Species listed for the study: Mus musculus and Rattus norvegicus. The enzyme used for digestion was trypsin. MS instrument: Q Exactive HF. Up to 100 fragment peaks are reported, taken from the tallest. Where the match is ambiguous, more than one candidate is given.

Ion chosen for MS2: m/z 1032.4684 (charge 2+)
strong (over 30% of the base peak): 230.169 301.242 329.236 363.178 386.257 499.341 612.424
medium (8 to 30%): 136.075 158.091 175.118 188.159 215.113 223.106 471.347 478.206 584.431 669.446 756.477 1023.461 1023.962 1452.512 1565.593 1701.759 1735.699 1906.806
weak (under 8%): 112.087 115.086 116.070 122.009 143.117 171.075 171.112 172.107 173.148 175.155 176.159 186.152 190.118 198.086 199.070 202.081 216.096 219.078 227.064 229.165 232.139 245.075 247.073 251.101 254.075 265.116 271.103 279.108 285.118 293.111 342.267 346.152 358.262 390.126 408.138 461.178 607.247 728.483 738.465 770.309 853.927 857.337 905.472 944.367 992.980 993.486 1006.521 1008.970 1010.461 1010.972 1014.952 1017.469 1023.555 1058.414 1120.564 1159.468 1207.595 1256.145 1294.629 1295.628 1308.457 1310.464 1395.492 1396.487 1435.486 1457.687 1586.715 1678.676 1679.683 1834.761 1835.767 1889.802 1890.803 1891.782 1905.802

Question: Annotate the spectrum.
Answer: y(1) = 175.118; y(2) = 232.139; y(3) = 363.178; y(4) = 478.206; y(5) = 607.247; y(6) = 770.309; y(7) = 857.337; y(8) = 944.367; y(9) = 1058.414; y(10) = 1159.468; y(11) = 1308.457; y(12) = 1395.492; y(13) = 1452.512; y(14) = 1565.593; y(15) = 1678.676; y(16) = 1735.699; b(1) = 329.236; b(2) = 386.257; b(3) = 499.341; b(4) = 612.424; b(5) = 669.446; b(6) = 756.477; b(7) = 905.472; b(8) = 1006.521; b(9) = 1120.564; b(10) = 1207.595; b(11) = 1294.629; b(12) = 1457.687; b(13) = 1586.715; b(14) = 1701.759; b(16) = 1889.802; y(1)-NH3 = 158.091; y(2)-NH3 = 215.113; y(3)-NH3 = 346.152; y(4)-NH3 = 461.178; y(13)-NH3 = 1435.486; b(6)-H2O = 738.465; a(1) = 301.242; a(2) = 358.262; a(3) = 471.347; a(4) = 584.431; a(6) = 728.483; precursor-H2O²⁺ = 1023.461; precursor-NH3²⁺ = 1023.962; int. GL-CO = 143.117; int. GL = 171.112; int. TN-H2O = 198.086; int. NS = 202.081; int. TN = 216.096; int. DM-CO = 219.078; int. SY-CO = 223.106; int. ED-H2O = 227.064; int. ED = 245.075; int. DM = 247.073; int. SY = 251.101; int. YE-CO = 265.116; int. YE = 293.111; int. YED-H2O = 390.126; int. YED = 408.138; imm. R-NH3 = 112.087; imm. Y = 136.075; cleaved tag = 230.169; b(11) isotope = 1295.628; y(12) isotope = 1396.487; y(15) isotope = 1679.683; b(16) isotope = 1890.803

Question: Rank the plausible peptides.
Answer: (+229.16)-VGLIGSC(+45.99)TNSSYEDMGR (prob. 0.99)